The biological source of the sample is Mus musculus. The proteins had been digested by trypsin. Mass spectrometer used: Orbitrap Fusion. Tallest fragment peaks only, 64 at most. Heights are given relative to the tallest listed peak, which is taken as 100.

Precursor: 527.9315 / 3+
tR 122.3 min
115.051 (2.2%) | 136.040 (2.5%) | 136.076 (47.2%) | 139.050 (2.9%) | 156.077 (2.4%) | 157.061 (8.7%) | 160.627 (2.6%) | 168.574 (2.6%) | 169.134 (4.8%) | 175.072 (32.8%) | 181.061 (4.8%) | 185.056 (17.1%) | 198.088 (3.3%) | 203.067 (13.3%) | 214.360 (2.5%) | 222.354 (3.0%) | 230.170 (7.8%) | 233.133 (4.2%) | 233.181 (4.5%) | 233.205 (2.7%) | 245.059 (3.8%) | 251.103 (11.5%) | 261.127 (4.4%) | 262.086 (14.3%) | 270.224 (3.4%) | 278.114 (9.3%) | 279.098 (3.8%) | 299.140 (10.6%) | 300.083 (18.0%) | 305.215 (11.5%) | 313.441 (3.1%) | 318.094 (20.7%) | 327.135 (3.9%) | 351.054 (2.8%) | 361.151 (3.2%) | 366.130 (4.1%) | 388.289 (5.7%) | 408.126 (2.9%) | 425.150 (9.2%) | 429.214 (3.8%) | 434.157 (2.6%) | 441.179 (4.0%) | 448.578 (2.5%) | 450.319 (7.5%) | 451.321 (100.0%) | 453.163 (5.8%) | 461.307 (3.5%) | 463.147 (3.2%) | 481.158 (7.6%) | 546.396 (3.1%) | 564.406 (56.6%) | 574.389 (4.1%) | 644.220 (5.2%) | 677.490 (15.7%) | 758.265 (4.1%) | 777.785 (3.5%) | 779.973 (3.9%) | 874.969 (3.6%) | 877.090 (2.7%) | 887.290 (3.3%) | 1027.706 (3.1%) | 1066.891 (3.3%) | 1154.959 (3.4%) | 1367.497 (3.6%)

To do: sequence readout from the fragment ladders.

The precursor has m/z 527.9315 and charge 3+, which gives a neutral mass of 1580.773 Da.

y series, read from the C-terminus, beginning at water plus a proton (19.018):
y1 451.321: +432.303 = K(+304.21)
y2 564.406: +113.085 = L/I
y3 677.490: +113.084 = L/I
Intact peptide (MH+) less the final y ion: 904.29 = an unread stretch

b ladder, starting at 1.007 for a proton, read from the N-terminus:
b2 203.067: +202.060 = a mass that would fit A + M, or C + V, or D + S
b3 318.094: +115.027 = D
b4 481.158: +163.064 = Y
b5 644.220: +163.062 = Y
b6 758.265: +114.045 = N

Between the cleavages of b 758.265 and y 677.490, by the precursor mass: 147.03 = M(+15.99)

That gives <202.060>DYYNM(+15.99)LLK(+304.21); these steps do not settle the rest. I and L are not distinguished.

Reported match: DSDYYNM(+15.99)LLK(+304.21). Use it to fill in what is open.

DS accounts for the 202.060 gap (calc. 202.059).
The peptide's calculated mass is 1580.772 Da.

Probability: 99%
Explained peaks:
451.321  y1
564.406  y2
136.076  immonium Y
175.072  a2
318.094  b3
300.083  b3-H2O
185.056  b2-H2O
677.490  y3
262.086  int. NM(+15.99)
203.067  b2
251.103  int. DY-CO
305.215  whole tag
299.140  int. YY-CO
278.114  int. YN
425.150  int. YNM(+15.99)
481.158  b4
453.163  a4
644.220  b5
261.127  int. M(+15.99)L
233.133  int. M(+15.99)L-CO
758.265  b6
366.130  int. SDY
441.179  int. YYN
327.135  int. YY
279.098  int. DY
887.290  b7-H2O
463.147  b4-H2O
546.396  y2-H2O